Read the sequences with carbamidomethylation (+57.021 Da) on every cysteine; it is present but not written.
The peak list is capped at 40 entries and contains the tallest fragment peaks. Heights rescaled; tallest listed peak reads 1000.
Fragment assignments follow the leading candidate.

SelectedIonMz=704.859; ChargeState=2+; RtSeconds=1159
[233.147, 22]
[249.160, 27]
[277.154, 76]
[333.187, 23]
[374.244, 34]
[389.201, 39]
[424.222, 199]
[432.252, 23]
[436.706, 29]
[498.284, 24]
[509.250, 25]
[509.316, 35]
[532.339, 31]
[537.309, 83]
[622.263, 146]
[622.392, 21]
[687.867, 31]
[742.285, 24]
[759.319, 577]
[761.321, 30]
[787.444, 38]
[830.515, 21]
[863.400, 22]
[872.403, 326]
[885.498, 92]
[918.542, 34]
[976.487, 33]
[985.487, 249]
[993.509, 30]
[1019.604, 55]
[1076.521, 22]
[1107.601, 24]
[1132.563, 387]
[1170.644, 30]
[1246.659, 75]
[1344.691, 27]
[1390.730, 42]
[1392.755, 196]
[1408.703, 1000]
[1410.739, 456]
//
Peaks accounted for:
333.187 → y3 +GTR
622.263 → y5 +CE
759.319 → y6 +H
872.403 → y7 +I
436.706 → y7 2+
985.487 → y8 +L
1132.563 → y9 +F
277.154 → b2 +YL
424.222 → b3 +F
537.309 → b4 +L
787.444 → b6 +IH
1076.521 → b8 +CE
249.160 → a2
1408.703 → precursor
374.244 → internal-LFL
Candidate peptides:
  YLFLIHCEGTR | almost certain, 99%
Mods: only the fixed ones | Bonds covered: 6 of 10 | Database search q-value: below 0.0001 | Protein's organism: Mus musculus | Precursor neutral mass: 1407.703 Da | Residues whose order the peaks leave open: Y1-L2, C7-E8, G9-R11

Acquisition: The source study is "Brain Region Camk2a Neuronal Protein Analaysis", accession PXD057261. The sample is from Mus musculus. Sample conditions: extract: BONCAT-labelled protein enrichment (DBCO beads). The protease here was trypsin. Instrument = timsTOF Pro.